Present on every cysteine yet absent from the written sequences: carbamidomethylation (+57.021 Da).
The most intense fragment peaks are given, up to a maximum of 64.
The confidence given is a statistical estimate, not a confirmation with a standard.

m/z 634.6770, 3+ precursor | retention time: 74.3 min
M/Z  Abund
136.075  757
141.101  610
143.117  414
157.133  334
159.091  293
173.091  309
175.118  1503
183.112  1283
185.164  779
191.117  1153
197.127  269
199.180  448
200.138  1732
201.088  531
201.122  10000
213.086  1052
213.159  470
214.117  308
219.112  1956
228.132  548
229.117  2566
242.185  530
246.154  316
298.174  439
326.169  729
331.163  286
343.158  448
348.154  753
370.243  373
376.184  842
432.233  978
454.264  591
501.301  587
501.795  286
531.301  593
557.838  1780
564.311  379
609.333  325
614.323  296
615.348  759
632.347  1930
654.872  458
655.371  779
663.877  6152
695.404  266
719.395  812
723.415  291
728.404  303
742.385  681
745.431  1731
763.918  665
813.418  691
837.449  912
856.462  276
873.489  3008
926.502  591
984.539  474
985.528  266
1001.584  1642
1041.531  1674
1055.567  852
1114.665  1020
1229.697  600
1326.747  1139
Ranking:
  DLFAEPN[Deamidated]LKQITVWAR 99%
Chemical formula: C88H136N22O25; Theoretical neutral mass: 1901.0047 Da; Precursor mass error: +2.3 ppm; Explained intensity: 74%; Backbone bonds with an ion: 14 of 15; Neutral mass: 1901.009 Da; Residues the ladder does not order: D1-L2
Matched peaks: {"a2": 201.12, "y11^2+": 663.88, "y7": 873.49, "b2": 229.12, "int(FA)": 219.11, "y5": 632.35, "y9^2+": 557.84, "y6": 745.43, "y8": 1001.58, "y1": 175.12, "int(FA-28)": 191.12, "y11": 1326.75, "int(PN[Deamidated])": 213.09, "y9": 1114.67, "y3": 432.23, "y14^2+": 837.45, "b3": 376.18, "y12-18^2+": 719.40, "y10^2+": 615.35, "int(FAE)": 348.15, "int(PN[Deamidated]L)": 326.17, "y13^2+": 763.92, "y10": 1229.70, "y4": 531.30, "int(PN[Deamidated]LK)": 454.26, "int(AE)": 201.09, "int(LK)": 242.19, "y11-18^2+": 654.87, "int(LKQ)": 370.24, "y2": 246.15, "int(AE-28)": 173.09, "y12^2+": 728.40, "immonium W": 159.09, "y7-17": 856.46, "int(PN[Deamidated]LKQI)": 695.40}

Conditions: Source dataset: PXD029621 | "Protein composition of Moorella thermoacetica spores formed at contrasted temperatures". Sampled organism(s): Moorella thermoacetica ATCC 39073. enzyme=trypsin. For these measurements the instrument was Exactive Plus and fragmentation was done by HCD.